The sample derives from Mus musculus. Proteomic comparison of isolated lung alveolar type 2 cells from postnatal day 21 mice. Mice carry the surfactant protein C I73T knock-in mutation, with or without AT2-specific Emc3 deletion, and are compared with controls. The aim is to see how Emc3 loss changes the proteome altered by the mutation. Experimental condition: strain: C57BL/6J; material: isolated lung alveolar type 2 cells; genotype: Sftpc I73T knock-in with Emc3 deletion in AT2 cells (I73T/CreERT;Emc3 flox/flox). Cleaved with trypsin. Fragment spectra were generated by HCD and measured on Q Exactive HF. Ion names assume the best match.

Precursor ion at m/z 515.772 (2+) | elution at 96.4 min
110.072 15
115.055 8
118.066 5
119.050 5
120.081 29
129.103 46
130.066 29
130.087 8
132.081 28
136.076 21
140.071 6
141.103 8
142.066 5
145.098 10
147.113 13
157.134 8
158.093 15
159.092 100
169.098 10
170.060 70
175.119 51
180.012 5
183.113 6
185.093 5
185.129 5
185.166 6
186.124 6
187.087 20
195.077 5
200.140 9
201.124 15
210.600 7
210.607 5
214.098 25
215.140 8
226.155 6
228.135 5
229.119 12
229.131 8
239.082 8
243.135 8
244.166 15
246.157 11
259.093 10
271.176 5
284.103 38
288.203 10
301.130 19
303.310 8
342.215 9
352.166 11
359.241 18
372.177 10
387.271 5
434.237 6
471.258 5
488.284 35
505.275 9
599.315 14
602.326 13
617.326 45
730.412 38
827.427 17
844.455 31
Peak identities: y1 +R (175.119) | y2 +A (246.157) | y3 +L (359.241) | y4 +E (488.284) | y5 +E (617.326) | y6 +I (730.412) | y7 +N (844.455) | b2 +WN (301.130) | y1-NH3 (158.093) | y2-NH3 (229.131) | y3-NH3 (342.215) | y4-NH3 (471.258) | y5-H2O (599.315) | y7-NH3 (827.427) | b2-NH3 (284.103) | int LA-CO (157.134) | int LA (185.129) | int NI-CO (200.140) | int IE-CO (215.140) | int NI (228.135) | int IE (243.135) | int EE (259.093) | int IEE (372.177) | immonium W (159.092)
Putative peptide: WNIEELAR 99%
Formula: C46H71N13O14; Calculated mass: 1029.5243 Da; Bond coverage: 7 of 7; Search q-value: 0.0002; Source protein: Neuroblastoma amplified sequence (Nbas, E9Q411); Species: Mus musculus; Precursor neutral mass: 1029.529 Da; Order not shown by the fragments: none